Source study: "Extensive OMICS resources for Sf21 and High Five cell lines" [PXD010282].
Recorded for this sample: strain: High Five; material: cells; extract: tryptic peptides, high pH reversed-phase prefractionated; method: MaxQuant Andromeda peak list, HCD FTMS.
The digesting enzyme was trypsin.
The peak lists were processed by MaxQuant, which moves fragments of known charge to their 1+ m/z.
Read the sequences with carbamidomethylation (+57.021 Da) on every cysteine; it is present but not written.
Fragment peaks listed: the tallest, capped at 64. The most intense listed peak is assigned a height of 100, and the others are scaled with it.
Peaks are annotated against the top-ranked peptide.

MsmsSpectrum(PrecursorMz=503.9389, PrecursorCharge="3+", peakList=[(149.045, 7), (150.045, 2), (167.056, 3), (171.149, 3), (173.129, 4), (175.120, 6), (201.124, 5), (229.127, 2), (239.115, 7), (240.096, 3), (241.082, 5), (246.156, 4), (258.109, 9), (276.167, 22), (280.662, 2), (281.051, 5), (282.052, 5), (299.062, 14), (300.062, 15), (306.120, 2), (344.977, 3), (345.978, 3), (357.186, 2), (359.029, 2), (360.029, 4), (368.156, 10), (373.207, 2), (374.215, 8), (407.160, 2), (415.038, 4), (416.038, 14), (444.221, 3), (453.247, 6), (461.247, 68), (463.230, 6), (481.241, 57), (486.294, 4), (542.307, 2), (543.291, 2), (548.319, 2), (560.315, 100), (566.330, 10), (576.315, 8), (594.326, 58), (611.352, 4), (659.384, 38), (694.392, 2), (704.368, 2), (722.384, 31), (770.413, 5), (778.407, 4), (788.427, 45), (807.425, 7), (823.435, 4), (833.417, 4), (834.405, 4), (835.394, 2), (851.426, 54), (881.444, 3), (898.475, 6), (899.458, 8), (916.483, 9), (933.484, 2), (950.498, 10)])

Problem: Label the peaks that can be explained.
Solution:
- 175.120: y1 +R
- 246.156: y2 +A
- 374.215: y3 +Q
- 461.247: y4 +S
- 560.315: y5 +V
- 280.662: y5²⁺
- 659.384: y6 +V
- 788.427: y7 +E
- 916.483: y8 +Q
- 239.115: b2 +HT
- 368.156: b3 +E
- 481.241: b4 +L
- 594.326: b5 +I
- 722.384: b6 +Q
- 851.426: b7 +E
- 950.498: b8 +V
- 229.127: y2-NH3
- 357.186: y3-NH3
- 444.221: y4-NH3
- 542.307: y5-H2O
- 543.291: y5-NH3
- 770.413: y7-H2O
- 898.475: y8-H2O
- 899.458: y8-NH3
- 463.230: b4-H2O
- 576.315: b5-H2O
- 704.368: b6-H2O
- 833.417: b7-H2O
- 834.405: b7-NH3
- 453.247: a4
- 566.330: a5
- 694.392: a6
- 823.435: a7
- 240.096: internal-QE-H2O
- 258.109: internal-QE

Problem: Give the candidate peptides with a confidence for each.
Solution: HTELIQEVVSQAR - 99%

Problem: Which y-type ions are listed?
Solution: y1, y2, y3, y4, y5, y6, y7 and y8.

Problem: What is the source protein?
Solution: Cullin-2 (LOC118280437, A0A9R0DJH9, Spodoptera frugiperda), residues 728 to 740 (other genes whose proteins hold it: 3).